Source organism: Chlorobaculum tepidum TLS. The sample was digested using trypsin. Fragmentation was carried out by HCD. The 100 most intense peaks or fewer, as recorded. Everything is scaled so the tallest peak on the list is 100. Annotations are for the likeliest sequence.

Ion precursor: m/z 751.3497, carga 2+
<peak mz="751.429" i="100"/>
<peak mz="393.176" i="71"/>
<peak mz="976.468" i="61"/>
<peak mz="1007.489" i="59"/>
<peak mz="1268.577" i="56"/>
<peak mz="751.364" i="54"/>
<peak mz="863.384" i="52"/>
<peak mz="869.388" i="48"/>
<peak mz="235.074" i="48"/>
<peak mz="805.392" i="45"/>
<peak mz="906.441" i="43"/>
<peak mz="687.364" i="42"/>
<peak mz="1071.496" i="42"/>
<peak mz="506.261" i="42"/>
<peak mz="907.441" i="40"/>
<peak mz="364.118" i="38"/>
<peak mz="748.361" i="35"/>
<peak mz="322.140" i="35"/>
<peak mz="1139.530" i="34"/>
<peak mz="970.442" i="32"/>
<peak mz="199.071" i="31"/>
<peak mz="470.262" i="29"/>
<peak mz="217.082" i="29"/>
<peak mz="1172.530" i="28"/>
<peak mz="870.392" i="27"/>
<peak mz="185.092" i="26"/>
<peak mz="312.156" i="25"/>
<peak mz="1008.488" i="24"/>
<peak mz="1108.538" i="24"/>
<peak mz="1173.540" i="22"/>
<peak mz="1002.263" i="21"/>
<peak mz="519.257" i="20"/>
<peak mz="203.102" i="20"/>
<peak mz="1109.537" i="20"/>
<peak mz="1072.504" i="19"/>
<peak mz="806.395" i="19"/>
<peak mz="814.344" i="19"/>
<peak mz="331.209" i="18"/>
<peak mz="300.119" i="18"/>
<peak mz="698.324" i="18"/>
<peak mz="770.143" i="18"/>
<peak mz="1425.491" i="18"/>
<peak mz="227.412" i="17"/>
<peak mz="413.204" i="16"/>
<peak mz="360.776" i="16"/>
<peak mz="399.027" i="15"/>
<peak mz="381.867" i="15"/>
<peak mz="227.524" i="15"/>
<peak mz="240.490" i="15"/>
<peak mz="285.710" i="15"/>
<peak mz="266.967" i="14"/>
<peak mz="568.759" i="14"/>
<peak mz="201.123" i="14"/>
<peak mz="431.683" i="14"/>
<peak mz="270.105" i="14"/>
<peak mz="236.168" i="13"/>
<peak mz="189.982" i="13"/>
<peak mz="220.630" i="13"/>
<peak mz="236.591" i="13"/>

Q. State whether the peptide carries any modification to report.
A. Yes. The peptide carries the following: oxidation on M11.

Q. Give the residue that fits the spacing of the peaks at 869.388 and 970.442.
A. Between the peaks lies a gap of 101.054, matching threonine (T), for which the residue mass is 101.048.

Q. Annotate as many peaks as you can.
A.
| m/z | ion |
|---|---|
| 331.209 | y3 +GVR |
| 698.324 | y6 +GYM(ox) |
| 869.388 | y8 +GN |
| 970.442 | y9 +T |
| 1071.496 | y10 +T |
| 1172.530 | y11 +T |
| 217.082 | b2 +ES |
| 805.392 | y8-CH4SO |
| 906.441 | y9-CH4SO |
| 1007.489 | y10-CH4SO |
| 1108.538 | y11-CH4SO |
| 1268.577 | y12-NH3 |
| 199.071 | b2-H2O |
| 312.156 | b3-H2O |
| 413.204 | b4-H2O |
| 806.395 | y8-CH4SO+i |
| 870.392 | y8+i |
| 907.441 | y9-CH4SO+i |
| 1008.488 | y10-CH4SO+i |
| 1072.504 | y10+i |
| 1109.537 | y11-CH4SO+i |
| 1173.540 | y11+i |

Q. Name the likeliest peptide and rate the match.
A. ESLTTTGNGYM(ox)GVR
Conf.: 99%
Likely interfering peptide: SM(ox)EYIDQTTNER, 2+, precursor 751.83. Ions: b2 235.074, b3 364.118, y6 748.361, y7 863.384, y8 976.468, y9 1139.530